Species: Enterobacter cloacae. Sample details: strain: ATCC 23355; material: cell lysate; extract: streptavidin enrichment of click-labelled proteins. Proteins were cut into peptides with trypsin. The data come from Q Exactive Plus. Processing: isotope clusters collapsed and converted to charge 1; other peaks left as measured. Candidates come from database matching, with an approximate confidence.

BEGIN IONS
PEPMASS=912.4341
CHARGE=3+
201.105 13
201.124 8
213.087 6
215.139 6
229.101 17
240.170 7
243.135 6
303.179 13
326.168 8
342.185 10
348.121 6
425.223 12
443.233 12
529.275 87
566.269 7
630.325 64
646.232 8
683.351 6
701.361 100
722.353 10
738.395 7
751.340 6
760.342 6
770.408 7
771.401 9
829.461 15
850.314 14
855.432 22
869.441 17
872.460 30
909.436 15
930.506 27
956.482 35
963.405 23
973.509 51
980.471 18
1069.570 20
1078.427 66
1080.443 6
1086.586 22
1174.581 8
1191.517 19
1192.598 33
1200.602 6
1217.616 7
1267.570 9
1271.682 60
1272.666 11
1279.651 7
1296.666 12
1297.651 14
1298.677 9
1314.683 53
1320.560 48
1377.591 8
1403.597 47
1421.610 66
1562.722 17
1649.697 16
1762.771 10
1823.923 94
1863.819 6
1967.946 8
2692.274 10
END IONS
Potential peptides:
1. FMDDHGFLDIETPMLTK[Carbamyl]ATPEGAR	very likely
Formula: C119H183N31O39S2 | Precursor error: +2.7 ppm | Bonds covered: 15 of 23 | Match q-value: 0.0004 | Measured neutral mass: 2734.280 Da | Stretches of unproven order: F1-H5, G6-F7, P20-E21, G22-R24
Assignments:
  201.105 int PM-CO
  215.139 int LT
  229.101 int PM
  243.135 int IE
  303.179 y3
  342.185 int PML
  443.233 int TPML
  529.275 y5
  630.325 y6
  646.232 b5
  683.351 y7-H2O
  701.361 y7
  850.314 b7
  855.432 y8-NH3
  872.460 y8
  956.482 y9-NH3
  963.405 b8
  973.509 y9
  1069.570 y10-NH3
  1078.427 b9
  1086.586 y10
  1191.517 b10
  1200.602 y11-NH3
  1217.616 y11
  1296.666 y12-H2O
  1297.651 y12-NH3
  1314.683 y12
  1320.560 b11
  1403.597 b12-H2O
  1421.610 b12
  1649.697 b14
  1762.771 b15
  1863.819 b16